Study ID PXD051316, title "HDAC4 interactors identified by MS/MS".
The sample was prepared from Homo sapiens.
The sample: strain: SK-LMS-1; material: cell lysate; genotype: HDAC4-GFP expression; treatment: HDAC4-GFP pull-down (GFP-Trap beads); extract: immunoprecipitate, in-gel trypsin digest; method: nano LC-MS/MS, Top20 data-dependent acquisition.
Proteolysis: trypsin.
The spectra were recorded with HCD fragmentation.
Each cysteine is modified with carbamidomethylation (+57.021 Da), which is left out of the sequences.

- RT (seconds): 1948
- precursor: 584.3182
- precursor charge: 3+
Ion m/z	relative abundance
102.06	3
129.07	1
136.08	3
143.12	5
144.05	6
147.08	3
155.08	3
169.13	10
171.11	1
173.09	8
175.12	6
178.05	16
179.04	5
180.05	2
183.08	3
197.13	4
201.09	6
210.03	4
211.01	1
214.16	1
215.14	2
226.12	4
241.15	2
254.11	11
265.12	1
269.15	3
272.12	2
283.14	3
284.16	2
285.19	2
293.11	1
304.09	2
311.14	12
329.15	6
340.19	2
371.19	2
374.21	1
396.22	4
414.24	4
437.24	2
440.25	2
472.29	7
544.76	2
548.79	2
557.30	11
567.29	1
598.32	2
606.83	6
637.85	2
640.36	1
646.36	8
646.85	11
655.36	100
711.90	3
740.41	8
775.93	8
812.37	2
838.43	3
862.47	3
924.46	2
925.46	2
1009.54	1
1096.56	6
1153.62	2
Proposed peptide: EAAGIPVSFGGHRPLSR
Chance of being right: 0.99
Modified residues: none
Molecular formula: C77H123N25O22
Theoretical neutral mass: 1749.9275 Da
Precursor mass error: +3.0 ppm
Intensity explained: 73%
Cleavages seen: 9 of 16
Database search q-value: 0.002
Protein's organism: Homo sapiens
Cleavage: one end was not made by the enzyme
Order not shown by the fragments: E1-A2, S8-F9, G10-R13, P14-S16
Matched peaks: 102.06 is a1; 129.07 is internal AG; 143.12 is internal GI-CO; 169.13 is internal PV-CO; 171.11 is internal GI; 173.09 is a2; 175.12 is y1; 183.08 is b2-H2O; 197.13 is internal PV; 201.09 is b2; 254.11 is b3-H2O; 272.12 is b3; 284.16 is internal PVS; 311.14 is b4-H2O; 329.15 is b4; 440.25 is y8^2; 472.29 is y4; 548.79 is y10-NH3^2; 557.30 is y10^2; 598.32 is y11-NH3^2; 606.83 is y11^2; 646.36 is y12-H2O^2; 646.85 is y12-NH3^2; 655.36 is y12^2; 711.90 is y13^2; 740.41 is y14^2; 775.93 is y15^2; 862.47 is y8-NH3; 1009.54 is y9-NH3; 1096.56 is y10-NH3